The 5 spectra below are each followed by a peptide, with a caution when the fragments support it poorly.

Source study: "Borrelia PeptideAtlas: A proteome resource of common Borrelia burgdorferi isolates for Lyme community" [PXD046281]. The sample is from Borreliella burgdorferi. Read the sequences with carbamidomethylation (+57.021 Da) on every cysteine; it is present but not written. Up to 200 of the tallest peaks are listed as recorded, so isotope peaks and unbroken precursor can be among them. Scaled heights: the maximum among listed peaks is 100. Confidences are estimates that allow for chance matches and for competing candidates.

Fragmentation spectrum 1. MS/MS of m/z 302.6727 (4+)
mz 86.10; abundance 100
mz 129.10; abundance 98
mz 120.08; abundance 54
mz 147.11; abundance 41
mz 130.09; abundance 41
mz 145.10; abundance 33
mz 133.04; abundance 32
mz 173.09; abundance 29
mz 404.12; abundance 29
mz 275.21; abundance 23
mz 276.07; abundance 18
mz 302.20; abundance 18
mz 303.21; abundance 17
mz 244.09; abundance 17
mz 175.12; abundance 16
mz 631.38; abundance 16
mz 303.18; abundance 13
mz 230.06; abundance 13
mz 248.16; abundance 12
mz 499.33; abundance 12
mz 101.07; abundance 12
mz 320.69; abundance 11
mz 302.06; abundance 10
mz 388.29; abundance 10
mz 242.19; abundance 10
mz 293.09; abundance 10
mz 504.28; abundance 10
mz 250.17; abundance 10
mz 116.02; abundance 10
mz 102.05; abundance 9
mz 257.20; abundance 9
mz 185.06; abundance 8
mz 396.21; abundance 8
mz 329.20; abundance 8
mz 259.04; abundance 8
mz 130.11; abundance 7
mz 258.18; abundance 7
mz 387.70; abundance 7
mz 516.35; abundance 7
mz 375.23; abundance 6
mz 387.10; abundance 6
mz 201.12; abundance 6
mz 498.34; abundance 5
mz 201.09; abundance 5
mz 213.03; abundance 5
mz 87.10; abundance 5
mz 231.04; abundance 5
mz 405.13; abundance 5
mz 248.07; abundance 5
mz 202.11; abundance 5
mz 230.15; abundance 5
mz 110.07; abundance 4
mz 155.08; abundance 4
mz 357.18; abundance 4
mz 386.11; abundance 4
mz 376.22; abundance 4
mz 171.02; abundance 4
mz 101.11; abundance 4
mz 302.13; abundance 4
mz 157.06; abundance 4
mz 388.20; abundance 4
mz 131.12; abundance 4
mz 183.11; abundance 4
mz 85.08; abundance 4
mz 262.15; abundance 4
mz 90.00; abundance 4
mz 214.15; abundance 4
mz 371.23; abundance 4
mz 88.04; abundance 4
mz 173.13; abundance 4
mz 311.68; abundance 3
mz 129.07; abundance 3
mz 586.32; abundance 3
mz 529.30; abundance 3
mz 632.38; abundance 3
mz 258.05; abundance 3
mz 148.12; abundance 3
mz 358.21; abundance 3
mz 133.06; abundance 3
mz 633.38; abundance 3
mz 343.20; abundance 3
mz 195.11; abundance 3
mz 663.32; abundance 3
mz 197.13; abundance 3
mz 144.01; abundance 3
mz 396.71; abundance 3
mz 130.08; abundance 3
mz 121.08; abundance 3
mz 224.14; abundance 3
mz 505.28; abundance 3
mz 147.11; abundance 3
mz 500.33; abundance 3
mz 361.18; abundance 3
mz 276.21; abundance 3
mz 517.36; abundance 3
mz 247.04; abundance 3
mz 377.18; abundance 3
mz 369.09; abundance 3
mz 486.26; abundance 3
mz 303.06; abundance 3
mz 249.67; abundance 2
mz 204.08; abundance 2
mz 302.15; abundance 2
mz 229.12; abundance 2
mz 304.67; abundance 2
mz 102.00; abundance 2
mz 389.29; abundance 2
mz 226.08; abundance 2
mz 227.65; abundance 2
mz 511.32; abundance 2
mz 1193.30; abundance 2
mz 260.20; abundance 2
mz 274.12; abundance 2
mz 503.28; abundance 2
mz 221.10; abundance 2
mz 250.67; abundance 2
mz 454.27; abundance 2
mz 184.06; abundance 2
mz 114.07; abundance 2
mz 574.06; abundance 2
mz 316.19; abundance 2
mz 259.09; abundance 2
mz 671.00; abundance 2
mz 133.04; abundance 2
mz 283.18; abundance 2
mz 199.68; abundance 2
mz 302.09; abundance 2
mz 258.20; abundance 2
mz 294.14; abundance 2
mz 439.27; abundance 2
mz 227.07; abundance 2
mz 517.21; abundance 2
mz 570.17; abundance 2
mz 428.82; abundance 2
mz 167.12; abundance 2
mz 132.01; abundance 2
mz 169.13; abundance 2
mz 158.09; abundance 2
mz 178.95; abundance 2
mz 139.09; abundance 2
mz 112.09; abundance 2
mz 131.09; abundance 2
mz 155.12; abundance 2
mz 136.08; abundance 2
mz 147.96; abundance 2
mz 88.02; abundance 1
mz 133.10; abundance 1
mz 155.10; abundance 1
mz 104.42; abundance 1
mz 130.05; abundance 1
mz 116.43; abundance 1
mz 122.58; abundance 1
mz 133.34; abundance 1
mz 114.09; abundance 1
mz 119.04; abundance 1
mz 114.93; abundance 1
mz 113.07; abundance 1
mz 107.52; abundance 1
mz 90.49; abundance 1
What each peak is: 147.11 -> y1 +K, 275.21 -> y2 +K, 388.29 -> y3 +L, 516.35 -> y4 +Q, 631.38 -> y5 +D, 316.19 -> y5++, 396.21 -> y6++ +C, 173.09 -> b2 +TA, 129.10 -> y1-H2O, 130.09 -> y1-NH3, 257.20 -> y2-H2O, 258.18 -> y2-NH3, 498.34 -> y4-H2O, 499.33 -> y4-NH3, 250.17 -> y4-NH3++, 387.70 -> y6-NH3++, 155.08 -> b2-H2O, 283.18 -> b3-H2O, 145.10 -> a2, 357.18 -> internal DQL, 404.12 -> internal CDQ, 517.21 -> internal ICDQ, 86.10 -> imm L/I, 88.04 -> imm D, 101.07 -> imm Q, 101.11 -> imm K, 133.04 -> imm C(cam), 87.10 -> imm L/I iso1, 131.09 -> y1-NH3 iso1, 148.12 -> y1 iso1, 250.67 -> y4-NH3++ iso1, 258.20 -> y2-H2O iso1, 276.21 -> y2 iso1, 388.20 -> y6-NH3++ iso1, 389.29 -> y3 iso1, 396.71 -> y6++ iso1, 405.13 -> internal CDQ iso1, 500.33 -> y4-NH3 iso1, 517.36 -> y4 iso1, 632.38 -> y5 iso1, 633.38 -> y5 iso2
Proposed sequence: TAKICDQLKK selected as M+3
Reliability: 90%
Next best: n/a

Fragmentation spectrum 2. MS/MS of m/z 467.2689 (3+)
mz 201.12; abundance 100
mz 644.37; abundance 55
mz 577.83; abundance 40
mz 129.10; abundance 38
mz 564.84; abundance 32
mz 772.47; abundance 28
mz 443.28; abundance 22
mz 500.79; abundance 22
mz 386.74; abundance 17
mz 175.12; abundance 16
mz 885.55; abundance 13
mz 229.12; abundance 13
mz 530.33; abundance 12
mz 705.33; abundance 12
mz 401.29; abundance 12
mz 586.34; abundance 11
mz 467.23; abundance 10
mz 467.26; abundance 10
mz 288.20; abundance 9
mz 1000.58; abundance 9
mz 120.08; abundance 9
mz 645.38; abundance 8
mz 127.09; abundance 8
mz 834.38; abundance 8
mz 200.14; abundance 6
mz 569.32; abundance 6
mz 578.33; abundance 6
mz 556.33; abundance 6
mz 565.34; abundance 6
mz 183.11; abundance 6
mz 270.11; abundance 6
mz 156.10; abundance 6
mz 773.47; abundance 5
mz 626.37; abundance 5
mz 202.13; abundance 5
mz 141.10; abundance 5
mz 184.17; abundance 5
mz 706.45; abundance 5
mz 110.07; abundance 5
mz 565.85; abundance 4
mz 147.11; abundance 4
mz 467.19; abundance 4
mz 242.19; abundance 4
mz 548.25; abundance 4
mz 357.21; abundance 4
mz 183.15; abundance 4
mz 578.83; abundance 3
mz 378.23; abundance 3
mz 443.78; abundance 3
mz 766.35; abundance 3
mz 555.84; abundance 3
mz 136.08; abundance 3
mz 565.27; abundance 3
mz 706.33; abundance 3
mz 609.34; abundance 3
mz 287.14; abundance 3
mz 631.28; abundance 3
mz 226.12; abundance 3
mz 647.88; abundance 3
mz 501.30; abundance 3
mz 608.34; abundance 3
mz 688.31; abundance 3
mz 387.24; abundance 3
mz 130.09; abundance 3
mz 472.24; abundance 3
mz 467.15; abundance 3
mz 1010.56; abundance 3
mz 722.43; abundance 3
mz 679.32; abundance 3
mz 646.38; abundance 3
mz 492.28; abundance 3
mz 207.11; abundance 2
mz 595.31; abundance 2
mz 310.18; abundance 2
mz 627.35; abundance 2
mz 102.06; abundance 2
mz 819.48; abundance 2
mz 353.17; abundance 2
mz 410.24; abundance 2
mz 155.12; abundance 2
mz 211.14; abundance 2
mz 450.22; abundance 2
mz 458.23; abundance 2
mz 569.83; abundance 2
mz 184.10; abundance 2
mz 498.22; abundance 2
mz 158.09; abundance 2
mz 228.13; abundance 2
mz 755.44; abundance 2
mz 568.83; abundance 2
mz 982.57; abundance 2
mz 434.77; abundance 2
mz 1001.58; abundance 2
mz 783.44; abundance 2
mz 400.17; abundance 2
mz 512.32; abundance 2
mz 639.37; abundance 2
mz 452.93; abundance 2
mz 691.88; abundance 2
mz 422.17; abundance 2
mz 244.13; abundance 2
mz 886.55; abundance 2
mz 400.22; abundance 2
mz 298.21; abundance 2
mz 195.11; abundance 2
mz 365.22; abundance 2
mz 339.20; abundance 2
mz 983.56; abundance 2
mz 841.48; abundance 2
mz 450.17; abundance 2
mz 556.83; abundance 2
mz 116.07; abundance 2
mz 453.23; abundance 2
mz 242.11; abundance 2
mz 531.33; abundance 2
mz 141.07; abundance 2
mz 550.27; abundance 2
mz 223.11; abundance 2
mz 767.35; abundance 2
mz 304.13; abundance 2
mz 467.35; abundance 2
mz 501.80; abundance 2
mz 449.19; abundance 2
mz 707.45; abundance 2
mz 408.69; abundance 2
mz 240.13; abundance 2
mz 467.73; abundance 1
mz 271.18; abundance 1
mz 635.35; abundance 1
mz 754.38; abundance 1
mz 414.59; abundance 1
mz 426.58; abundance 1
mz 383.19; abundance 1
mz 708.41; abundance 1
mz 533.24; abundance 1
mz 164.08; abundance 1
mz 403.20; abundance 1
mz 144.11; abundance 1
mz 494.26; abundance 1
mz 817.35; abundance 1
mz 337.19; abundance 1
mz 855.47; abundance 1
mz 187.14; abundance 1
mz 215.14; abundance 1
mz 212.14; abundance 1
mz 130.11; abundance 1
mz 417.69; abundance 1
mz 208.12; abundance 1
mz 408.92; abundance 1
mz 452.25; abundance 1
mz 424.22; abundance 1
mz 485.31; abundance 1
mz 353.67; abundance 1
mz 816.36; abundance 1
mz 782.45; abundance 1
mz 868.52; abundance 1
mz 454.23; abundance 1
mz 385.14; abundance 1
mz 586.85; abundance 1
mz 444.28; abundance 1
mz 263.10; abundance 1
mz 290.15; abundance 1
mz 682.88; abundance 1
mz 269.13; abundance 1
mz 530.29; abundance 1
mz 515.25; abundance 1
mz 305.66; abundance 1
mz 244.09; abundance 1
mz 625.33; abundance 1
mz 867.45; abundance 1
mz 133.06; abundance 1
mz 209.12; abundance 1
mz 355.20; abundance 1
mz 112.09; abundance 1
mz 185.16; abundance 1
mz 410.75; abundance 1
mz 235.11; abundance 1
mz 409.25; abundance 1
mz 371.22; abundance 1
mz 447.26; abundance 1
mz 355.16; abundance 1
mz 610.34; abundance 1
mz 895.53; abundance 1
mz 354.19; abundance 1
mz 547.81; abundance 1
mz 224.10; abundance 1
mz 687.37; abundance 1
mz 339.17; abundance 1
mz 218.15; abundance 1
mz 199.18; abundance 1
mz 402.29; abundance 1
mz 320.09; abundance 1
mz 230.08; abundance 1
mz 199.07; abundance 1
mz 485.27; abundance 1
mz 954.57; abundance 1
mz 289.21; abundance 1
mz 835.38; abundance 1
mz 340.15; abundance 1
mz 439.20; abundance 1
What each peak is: 175.12 -> y1 +R, 288.20 -> y2 +I, 401.29 -> y3 +L, 530.33 -> y4 +E, 644.37 -> y5 +N, 772.47 -> y6 +K, 386.74 -> y6++, 885.55 -> y7 +I, 443.28 -> y7++, 1000.58 -> y8 +D, 500.79 -> y8++, 564.84 -> y9++ +K, 414.59 -> y10+++ +I, 158.09 -> y1-NH3, 271.18 -> y2-NH3, 512.32 -> y4-H2O, 868.52 -> y7-NH3, 434.77 -> y7-NH3++, 982.57 -> y8-H2O, 983.56 -> y8-NH3, 492.28 -> y8-NH3++, 555.84 -> y9-H2O++, 556.33 -> y9-NH3++, 201.12 -> internal DI-CO, 229.12 -> internal DI, 242.19 -> internal IK, 244.09 -> internal NE, 244.13 -> internal KD, 357.21 -> internal IKD, 485.27 -> internal IKNE, 485.31 -> internal KDIK, 102.06 -> imm E, 112.09 -> imm R-NH3, 202.13 -> internal DI-CO iso1, 289.21 -> y2 iso1, 387.24 -> y6++ iso1, 402.29 -> y3 iso1, 443.78 -> y7++ iso1, 444.28 -> y7++ iso2, 501.30 -> y8++ iso1, 501.80 -> y8++ iso2, 531.33 -> y4 iso1, 556.83 -> y9-NH3++ iso1, 565.34 -> y9++ iso1, 565.85 -> y9++ iso2, 645.38 -> y5 iso1, 646.38 -> y5 iso2, 773.47 -> y6 iso1, 886.55 -> y7 iso1, 1001.58 -> y8 iso1
Proposed sequence: (ac)-DIKDIKNELIR selected as M+1
Reliability: 90%
Next best: n/a

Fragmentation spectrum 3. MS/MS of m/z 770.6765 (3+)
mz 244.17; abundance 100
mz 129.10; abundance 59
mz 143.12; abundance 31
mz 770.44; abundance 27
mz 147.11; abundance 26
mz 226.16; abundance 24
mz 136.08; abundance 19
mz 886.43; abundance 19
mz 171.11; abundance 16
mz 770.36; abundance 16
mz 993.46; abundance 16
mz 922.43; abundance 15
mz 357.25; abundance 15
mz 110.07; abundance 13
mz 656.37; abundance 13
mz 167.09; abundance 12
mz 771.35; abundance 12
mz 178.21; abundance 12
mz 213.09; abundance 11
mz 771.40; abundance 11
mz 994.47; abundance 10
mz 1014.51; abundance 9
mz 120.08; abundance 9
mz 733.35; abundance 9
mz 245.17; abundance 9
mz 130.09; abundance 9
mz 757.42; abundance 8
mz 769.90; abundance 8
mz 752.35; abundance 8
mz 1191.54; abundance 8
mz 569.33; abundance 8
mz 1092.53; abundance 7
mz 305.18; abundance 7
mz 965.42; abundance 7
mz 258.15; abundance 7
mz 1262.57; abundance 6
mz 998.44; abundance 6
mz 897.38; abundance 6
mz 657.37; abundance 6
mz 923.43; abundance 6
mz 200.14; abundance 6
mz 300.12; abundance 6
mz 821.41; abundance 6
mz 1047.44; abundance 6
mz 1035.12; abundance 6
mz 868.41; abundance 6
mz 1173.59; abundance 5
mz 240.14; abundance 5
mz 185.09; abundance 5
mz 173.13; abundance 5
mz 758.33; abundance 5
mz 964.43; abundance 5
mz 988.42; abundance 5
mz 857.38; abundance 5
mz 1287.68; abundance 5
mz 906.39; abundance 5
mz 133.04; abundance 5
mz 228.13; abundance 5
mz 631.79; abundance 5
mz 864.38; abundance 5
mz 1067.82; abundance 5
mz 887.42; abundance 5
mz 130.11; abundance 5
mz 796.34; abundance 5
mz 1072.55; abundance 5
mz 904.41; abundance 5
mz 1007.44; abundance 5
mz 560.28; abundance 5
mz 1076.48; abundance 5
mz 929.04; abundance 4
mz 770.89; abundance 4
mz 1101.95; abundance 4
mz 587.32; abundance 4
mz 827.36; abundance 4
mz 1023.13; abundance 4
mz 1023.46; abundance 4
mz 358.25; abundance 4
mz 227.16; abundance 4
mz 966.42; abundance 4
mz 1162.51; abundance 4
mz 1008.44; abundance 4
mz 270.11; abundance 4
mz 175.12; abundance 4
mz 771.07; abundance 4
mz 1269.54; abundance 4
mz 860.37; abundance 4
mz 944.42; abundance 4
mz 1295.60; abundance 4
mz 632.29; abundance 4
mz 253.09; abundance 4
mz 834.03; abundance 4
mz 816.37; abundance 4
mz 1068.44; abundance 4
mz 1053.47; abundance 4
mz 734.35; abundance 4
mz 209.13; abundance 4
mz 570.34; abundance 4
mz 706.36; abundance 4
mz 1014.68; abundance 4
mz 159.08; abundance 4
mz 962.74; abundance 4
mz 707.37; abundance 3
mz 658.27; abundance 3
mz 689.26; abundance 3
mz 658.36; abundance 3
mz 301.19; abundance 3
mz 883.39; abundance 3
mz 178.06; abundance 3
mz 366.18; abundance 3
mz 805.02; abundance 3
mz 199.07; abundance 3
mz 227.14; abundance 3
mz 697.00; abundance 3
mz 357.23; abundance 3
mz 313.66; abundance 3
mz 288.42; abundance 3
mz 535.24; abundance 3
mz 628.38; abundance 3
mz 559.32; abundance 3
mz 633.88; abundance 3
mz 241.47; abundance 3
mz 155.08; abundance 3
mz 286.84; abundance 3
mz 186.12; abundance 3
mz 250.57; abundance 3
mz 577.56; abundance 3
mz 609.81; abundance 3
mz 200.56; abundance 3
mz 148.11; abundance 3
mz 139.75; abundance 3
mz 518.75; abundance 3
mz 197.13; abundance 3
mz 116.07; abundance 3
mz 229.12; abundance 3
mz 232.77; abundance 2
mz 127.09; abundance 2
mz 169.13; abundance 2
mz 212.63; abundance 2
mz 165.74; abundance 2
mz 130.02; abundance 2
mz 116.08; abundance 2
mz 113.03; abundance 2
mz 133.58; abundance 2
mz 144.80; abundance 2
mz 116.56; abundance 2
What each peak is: no assignments
Proposed sequence: not identified

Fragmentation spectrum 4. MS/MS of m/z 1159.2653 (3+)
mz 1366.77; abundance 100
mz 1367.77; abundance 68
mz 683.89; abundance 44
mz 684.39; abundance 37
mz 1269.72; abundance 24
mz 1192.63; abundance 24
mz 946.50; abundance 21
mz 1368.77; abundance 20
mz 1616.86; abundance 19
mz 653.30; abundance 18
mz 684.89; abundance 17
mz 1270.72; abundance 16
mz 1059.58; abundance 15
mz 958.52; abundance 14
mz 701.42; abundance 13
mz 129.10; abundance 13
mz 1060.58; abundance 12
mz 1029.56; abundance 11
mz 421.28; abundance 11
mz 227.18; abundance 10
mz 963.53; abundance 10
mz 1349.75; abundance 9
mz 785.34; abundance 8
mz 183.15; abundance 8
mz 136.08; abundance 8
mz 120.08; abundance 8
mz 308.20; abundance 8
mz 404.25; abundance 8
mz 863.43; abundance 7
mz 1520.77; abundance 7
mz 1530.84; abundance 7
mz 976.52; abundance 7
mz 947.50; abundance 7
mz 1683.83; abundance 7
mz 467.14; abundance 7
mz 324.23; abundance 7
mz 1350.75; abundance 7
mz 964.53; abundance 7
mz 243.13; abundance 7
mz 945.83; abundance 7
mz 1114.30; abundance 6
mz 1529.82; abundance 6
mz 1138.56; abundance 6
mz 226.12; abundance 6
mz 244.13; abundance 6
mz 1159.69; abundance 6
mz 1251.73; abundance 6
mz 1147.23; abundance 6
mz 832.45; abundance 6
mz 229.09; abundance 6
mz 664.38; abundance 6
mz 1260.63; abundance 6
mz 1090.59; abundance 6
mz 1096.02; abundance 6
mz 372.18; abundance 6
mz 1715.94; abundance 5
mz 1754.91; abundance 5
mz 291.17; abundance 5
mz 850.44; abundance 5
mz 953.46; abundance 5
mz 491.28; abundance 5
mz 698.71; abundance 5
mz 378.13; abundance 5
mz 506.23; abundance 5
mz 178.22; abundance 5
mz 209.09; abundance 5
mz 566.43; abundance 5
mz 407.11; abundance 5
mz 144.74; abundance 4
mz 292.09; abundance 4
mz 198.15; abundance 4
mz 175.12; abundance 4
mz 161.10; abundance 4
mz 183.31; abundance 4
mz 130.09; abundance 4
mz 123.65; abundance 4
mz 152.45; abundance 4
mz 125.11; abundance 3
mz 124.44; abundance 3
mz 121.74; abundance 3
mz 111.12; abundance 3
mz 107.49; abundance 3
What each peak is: no assignments
Proposed sequence: no reliable match

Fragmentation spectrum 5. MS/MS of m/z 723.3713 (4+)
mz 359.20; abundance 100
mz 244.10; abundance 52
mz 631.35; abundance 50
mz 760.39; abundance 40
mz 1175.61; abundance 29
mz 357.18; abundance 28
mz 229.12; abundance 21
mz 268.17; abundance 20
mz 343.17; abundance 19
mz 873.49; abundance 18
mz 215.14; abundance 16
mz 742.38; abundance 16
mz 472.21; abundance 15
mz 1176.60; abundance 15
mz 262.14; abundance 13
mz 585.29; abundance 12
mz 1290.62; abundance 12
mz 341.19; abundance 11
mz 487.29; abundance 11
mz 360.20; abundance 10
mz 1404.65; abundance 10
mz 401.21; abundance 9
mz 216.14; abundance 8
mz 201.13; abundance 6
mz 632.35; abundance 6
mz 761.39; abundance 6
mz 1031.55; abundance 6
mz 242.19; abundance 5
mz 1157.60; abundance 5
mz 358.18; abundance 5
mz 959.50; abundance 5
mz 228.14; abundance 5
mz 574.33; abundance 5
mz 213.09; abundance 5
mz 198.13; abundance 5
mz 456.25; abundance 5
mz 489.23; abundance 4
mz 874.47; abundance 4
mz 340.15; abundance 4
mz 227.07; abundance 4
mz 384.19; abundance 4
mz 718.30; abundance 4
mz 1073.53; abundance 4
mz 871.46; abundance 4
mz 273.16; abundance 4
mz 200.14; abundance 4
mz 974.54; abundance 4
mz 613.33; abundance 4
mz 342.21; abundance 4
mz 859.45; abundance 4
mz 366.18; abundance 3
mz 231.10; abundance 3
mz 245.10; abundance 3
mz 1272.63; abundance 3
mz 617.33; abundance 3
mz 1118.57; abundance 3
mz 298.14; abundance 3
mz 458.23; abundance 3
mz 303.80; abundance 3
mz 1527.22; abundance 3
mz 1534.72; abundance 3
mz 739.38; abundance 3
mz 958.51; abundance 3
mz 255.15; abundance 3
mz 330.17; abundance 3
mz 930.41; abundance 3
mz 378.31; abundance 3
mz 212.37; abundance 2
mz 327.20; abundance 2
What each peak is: 262.14 -> y2 +DK, 359.20 -> y3 +P, 487.29 -> y4 +K, 574.33 -> y5 +S, 631.35 -> y6 +G, 760.39 -> y7 +E, 873.49 -> y8 +L, 974.54 -> y9 +T, 1031.55 -> y10 +G, 1118.57 -> y11 +S, 1175.61 -> y12 +G, 1290.62 -> y13 +N(deam), 1404.65 -> y14 +N, 401.21 -> b4, 341.19 -> y3-H2O, 613.33 -> y6-H2O, 742.38 -> y7-H2O, 1157.60 -> y12-H2O, 1272.63 -> y13-H2O, 268.17 -> b3-H2O, 739.38 -> b7-H2O, 198.13 -> internal SK-H2O, 200.14 -> internal QV-CO, 201.13 -> internal ID-CO, 213.09 -> internal PD, 215.14 -> internal TI, 216.14 -> internal SK, 228.14 -> internal QV, 229.12 -> internal ID, 242.19 -> internal LK, 244.10 -> internal DQ, 255.15 -> internal GSK-H2O, 273.16 -> internal GSK, 330.17 -> internal TID, 342.21 -> internal VEL, 343.17 -> internal DQV, 357.18 -> internal IDQ, 358.18 -> internal DKN, 456.25 -> internal IDQV, 458.23 -> internal TIDQ, 472.21 -> internal DQVE, 245.10 -> internal DQ iso1, 360.20 -> y3 iso1, 632.35 -> y6 iso1, 761.39 -> y7 iso1, 1176.60 -> y12 iso1
Proposed sequence: ATIDQVELKGTSDKNN(deam)GSGTLEGSKPDK
Reliability: 90%
Next best: ATIDQVELKGTSDKNNGSGTLEGSKPDK selected as M+1 (5%)
The 1 Da shift has two readings: isotope or deamidation.